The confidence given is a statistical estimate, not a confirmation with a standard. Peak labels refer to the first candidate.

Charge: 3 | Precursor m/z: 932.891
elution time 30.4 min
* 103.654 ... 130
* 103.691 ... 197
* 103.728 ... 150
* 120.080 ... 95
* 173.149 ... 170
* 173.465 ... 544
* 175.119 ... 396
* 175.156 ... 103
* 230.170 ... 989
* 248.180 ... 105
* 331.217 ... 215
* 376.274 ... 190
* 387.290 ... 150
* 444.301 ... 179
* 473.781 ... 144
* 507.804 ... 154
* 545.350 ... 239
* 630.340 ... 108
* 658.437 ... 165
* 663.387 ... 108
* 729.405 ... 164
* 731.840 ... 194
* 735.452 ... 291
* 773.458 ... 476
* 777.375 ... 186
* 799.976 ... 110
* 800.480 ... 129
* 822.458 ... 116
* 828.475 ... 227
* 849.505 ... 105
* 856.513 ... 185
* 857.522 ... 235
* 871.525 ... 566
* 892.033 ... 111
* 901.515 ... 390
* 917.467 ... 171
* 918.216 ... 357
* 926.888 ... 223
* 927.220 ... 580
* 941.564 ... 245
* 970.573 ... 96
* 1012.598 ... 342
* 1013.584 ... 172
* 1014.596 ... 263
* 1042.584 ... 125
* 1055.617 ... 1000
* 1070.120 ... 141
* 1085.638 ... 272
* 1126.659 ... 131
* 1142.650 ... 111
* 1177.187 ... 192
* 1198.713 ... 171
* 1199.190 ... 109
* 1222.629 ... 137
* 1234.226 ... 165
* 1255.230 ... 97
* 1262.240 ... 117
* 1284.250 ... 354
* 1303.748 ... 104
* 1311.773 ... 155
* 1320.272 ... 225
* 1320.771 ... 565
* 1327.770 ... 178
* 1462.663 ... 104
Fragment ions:
175.119 → y1
230.170 → intact tag
331.217 → b1
444.301 → b2
545.350 → b3
658.437 → b4
773.458 → b5
799.976 → y12(2+)
800.480 → y12(2+)+i
856.513 → y13(2+)
857.522 → y8
871.525 → b11(2+)
892.033 → y14(2+)
901.515 → b6
926.888 → prec-H2O(3+)
927.220 → prec-NH3(3+)
970.573 → b13(2+)
1012.598 → y16(2+)
1014.596 → b7
1055.617 → y10
1070.120 → y17(2+)
1085.638 → b8
1126.659 → y18(2+)
1177.187 → y19(2+)
1198.713 → b9
1255.230 → b19(2+)
1311.773 → b20(2+)
Peptide: [+229.1629]-TLTLDQLALE[+57.0215]K[+229.1629]PTGANTLLLR
Reliability: 0.75

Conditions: Organism: Thermochaetoides thermophila. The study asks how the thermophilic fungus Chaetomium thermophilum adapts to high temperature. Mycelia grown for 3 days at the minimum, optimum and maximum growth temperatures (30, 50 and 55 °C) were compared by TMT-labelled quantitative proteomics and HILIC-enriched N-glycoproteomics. The sample: strain: CGMCC 3.17990; material: mycelium; medium: CCM medium; time: 3 days growth; temperature: 30, 50 and 55 °C mixed in one TMT set; fraction: 3. Cleaved with trypsin. Run on Q Exactive Plus, fragmented with HCD.